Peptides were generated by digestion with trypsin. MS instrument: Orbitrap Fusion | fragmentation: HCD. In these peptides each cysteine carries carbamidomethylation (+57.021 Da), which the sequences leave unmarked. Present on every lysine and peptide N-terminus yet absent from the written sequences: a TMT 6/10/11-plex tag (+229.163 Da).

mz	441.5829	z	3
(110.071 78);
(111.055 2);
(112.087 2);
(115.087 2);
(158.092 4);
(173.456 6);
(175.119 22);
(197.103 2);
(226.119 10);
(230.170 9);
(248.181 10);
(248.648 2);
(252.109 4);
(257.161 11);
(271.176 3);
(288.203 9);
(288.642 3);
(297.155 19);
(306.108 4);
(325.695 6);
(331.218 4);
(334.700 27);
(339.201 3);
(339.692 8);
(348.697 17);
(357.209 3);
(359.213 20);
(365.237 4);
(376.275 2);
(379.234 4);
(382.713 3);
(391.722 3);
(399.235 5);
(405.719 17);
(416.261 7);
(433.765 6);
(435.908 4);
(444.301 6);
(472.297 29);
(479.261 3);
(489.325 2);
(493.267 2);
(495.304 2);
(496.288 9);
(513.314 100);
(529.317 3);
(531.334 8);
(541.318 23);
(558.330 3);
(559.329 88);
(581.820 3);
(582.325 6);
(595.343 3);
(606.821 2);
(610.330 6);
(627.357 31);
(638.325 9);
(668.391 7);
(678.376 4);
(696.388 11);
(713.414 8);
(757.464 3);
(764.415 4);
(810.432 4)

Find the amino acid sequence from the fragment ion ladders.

Charge 3+ and m/z 441.5829 put the neutral mass of the precursor at 1321.727 Da.

y series (read from the C-terminus; start 19.018, water plus a proton):
y1 175.119: +156.101 = R
y2 288.203: +113.084 = L/I
y3 416.261: +128.058 = Q
y4 513.314: +97.053 = P
y5 627.357: +114.043 = N
y6 764.415: +137.058 = H
Gap between the last y ion and the whole peptide (MH+): 558.32 = an unresolved gap

b ladder, starting at 1.007 for a proton, read from the N-terminus:
b1 359.213: +358.206 = E with the terminal +229.16
b2 472.297: +113.084 = L/I
b3 559.329: +87.032 = S
b4 696.388: +137.059 = H
b5 810.432: +114.044 = N

Calculated mass 1321.731 Da; matched peptide EISHNPQIR. These steps cannot tell L from I.

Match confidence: secure
Peak labels: 110.071 H immonium, 112.087 R-NH3 immonium, 158.092 y1-NH3, 175.119 y1, 226.119 internal PQ, 230.170 cleaved tag, 248.648 y4-NH3++, 252.109 internal HN, 257.161 y4++, 271.176 y2-NH3, 288.203 y2, 331.218 a1, 339.201 internal PQI, 339.692 b4-H2O++, 348.697 b4++, 359.213 b1, 382.713 y6++, 399.235 y3-NH3, 405.719 b5++, 416.261 y3, 435.908 precursor-NH3+++, 444.301 a2, 472.297 b2, 495.304 y4-H2O, 496.288 y4-NH3, 513.314 y4, 531.334 a3, 541.318 b3-H2O, 559.329 b3, 610.330 y5-NH3, 627.357 y5, 668.391 a4, 678.376 b4-H2O, 696.388 b4, 764.415 y6, 810.432 b5